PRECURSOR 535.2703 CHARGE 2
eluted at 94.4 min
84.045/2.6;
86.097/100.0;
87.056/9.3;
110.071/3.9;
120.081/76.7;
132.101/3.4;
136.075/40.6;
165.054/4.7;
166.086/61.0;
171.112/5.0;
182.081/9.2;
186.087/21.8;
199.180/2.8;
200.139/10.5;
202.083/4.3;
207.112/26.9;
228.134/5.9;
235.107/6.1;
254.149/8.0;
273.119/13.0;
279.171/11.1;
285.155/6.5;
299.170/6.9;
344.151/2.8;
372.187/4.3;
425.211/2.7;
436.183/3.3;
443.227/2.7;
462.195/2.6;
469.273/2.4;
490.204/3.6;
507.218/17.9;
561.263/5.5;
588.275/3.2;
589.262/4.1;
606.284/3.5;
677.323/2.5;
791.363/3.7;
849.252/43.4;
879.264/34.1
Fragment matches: [(86.097, "imm(L/I)"), (120.081, "imm(F)"), (166.086, "y1"), (136.075, "imm(Y)"), (207.112, "a2"), (186.087, "int NA"), (507.218, "b5"), (273.119, "int SNA"), (279.171, "y2"), (200.139, "int NL-CO"), (87.056, "imm(N)"), (299.170, "int ANL"), (285.155, "int NAV"), (235.107, "b2"), (228.134, "int NL"), (171.112, "int AV"), (372.187, "int SNAV"), (202.083, "int SN"), (589.262, "b6-NH3"), (791.363, "b8"), (606.284, "b6"), (436.183, "b4"), (588.275, "b6-H2O"), (677.323, "b7")]
Candidate: AYSNAVANLF - 99%
Modifications: none
Calculated monoisotopic mass: 1068.5240 Da
Precursor mass error: +1.9 ppm
Share of listed intensity explained: 77%
Cleavages seen: 7 of 9
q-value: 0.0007
From protein: Long-chain fatty acid transport protein 1 (SLC27A1, Q6PCB7)
Species: Homo sapiens
Observed mass: 1068.526 Da
Order not shown by the fragments: A1-Y2, S3-N4

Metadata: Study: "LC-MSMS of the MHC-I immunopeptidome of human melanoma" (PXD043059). Origin (species): Homo sapiens. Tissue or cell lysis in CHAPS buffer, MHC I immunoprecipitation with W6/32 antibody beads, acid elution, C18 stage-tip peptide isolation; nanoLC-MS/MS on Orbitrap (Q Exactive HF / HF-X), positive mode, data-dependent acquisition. Experimental condition: extract: MHC class I immunoprecipitated peptides. The analysis was done without digesting the sample with a protease.